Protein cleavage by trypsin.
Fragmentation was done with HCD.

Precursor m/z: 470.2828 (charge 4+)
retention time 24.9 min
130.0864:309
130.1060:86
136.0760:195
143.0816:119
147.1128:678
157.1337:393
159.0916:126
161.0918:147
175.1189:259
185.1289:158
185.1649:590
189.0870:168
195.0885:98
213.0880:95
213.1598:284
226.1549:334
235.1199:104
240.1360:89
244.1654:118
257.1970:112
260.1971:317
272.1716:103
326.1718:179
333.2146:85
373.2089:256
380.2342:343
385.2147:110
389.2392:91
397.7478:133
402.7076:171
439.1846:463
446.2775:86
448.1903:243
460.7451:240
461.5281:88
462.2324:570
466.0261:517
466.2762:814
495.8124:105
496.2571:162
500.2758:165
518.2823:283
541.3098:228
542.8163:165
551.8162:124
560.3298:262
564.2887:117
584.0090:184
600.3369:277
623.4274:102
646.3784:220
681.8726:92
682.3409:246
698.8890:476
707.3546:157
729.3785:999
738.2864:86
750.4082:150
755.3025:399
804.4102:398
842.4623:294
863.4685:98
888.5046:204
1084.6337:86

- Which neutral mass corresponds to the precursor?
  Mass (neutral) 1877.102 Da, computed as (m/z − 1.00728) × 4.

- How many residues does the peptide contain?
  Its length is 16 residues.

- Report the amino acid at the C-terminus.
  Lysine (K)

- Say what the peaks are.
  147.1128 (y1 +K); 260.1971 (y2 +L); 389.2392 (y3 +E); 518.2823 (y4 +E); 646.3784 (y5 +K); 380.2342 (y6²⁺ +I); 888.5046 (y7 +E); 1084.6337 (y9 +PV); 542.8163 (y9²⁺); 698.8890 (y12²⁺ +PTN); 541.3098 (y14³⁺ +PK); 584.0090 (y15³⁺ +K); 257.1970 (b2 +KK); 397.7478 (b7²⁺); 446.2775 (b8²⁺ +P); 495.8124 (b9²⁺ +V); 560.3298 (b10²⁺ +E); 130.0864 (y1-NH3); 500.2758 (y4-H2O); 551.8162 (b10-NH3²⁺); 466.0261 (p-NH3⁴⁺); 326.1718 (int. PVE); 466.2762 (p-NH3⁴⁺ 13C)

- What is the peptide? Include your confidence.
  KKPKPTNPVEIKEELK
Posterior probability: 0.99

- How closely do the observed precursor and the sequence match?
  The computed m/z is 470.2819; the error is therefore +1.9 ppm.

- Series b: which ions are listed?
  b2, b7, b8, b9 and b10.

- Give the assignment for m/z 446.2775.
  The peak at m/z 446.2775 is b8²⁺: the first 8 residues (KKPKPTNP), charge 2+.